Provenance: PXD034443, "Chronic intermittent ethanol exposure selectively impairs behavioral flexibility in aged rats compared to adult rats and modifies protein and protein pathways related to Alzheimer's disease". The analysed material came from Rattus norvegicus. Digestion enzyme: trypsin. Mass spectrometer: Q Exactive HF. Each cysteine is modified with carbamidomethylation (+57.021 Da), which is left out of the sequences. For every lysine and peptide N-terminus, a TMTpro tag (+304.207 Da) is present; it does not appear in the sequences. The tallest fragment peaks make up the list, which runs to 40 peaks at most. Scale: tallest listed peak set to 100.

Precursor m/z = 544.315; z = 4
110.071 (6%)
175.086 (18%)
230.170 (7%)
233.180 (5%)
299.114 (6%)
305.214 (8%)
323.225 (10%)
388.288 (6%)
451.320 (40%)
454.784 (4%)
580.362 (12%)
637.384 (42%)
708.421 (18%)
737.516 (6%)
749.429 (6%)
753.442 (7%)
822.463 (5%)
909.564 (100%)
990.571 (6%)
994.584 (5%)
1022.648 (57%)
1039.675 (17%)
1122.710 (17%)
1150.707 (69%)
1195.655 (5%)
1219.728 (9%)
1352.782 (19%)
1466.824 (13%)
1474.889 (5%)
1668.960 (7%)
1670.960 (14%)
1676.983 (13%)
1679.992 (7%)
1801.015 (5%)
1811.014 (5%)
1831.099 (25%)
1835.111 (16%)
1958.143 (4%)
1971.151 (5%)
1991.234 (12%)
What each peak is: 451.320 = y1 +K | 580.362 = y2 +E | 637.384 = y3 +G | 708.421 = y4 +A | 822.463 = y5 +N | 737.516 = b1 +K | 909.564 = b3 +GD | 1022.648 = b4 +L | 1150.707 = b5 +Q | 1352.782 = b6 +W(ox) | 1466.824 = b7 +N | 1122.710 = a5 | 305.214 = cleaved tag
Shortlist:
1. KGDLQW(ox)NAGEK - probable
Modified residues: oxidation on W6; Chemical formula: C78[13C]21H159N19[15N]6O28; Share of listed intensity explained: 63%; Bond coverage: 9 of 10; Protein: Clathrin coat assembly protein AP180 (Snap91, Q05140); Residues: 789-799; Species: Rattus norvegicus; Precursor neutral mass: 2173.231 Da; Residues whose order the peaks leave open: G2-D3